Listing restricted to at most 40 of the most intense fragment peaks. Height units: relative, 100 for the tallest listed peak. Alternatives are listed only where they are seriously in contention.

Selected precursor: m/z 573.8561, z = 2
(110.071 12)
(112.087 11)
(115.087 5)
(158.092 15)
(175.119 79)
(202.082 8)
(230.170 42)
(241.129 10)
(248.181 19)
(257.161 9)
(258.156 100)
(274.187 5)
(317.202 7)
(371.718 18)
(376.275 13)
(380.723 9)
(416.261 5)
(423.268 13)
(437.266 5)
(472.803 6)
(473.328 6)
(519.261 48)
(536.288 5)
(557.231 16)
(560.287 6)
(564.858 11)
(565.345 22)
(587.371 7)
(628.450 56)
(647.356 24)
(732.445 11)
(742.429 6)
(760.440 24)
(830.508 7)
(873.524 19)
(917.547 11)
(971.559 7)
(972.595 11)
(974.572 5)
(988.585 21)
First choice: SSDK(tmt)LIVR (prob. 95%)
Monoisotopic mass: 1145.6971 Da | Mass error: +0.5 ppm | Matched intensity: 44% | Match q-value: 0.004 | Protein match: Large ribosomal subunit protein uL2 (rplB, P60431) | Location: 265-272 | Observed mass: 1145.698 Da | Residues the ladder does not order: S1-K4
Assigned peaks:
(110.071 12) ?
(112.087 11) R-NH3 immonium
(115.087 5) ?
(158.092 15) y1-NH3
(175.119 79) y1
(202.082 8) ?
(230.170 42) intact tag
(241.129 10) ?
(248.181 19) ?
(257.161 9) y2-NH3
(258.156 100) ?
(274.187 5) y2
(317.202 7) ?
(371.718 18) b5-H2O++
(376.275 13) ?
(380.723 9) b5++
(416.261 5) ?
(423.268 13) ?
(437.266 5) b6++
(472.803 6) ?
(473.328 6) ?
(519.261 48) ?
(536.288 5) ?
(557.231 16) ?
(560.287 6) ?
(564.858 11) ?
(565.345 22) prec-NH3++
(587.371 7) ?
(628.450 56) ?
(647.356 24) b4
(732.445 11) a5
(742.429 6) b5-H2O
(760.440 24) b5
(830.508 7) ?
(873.524 19) b6
(917.547 11) ?
(971.559 7) ?
(972.595 11) b7
(974.572 5) ?
(988.585 21) ?

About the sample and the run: The sample was obtained from Staphylococcus aureus. Sample conditions: tmt mix: ticagrelor doses and temperatures (2D thermal proteome profiling). Digest: trypsin. Tandem mass spectra were obtained on Q Exactive.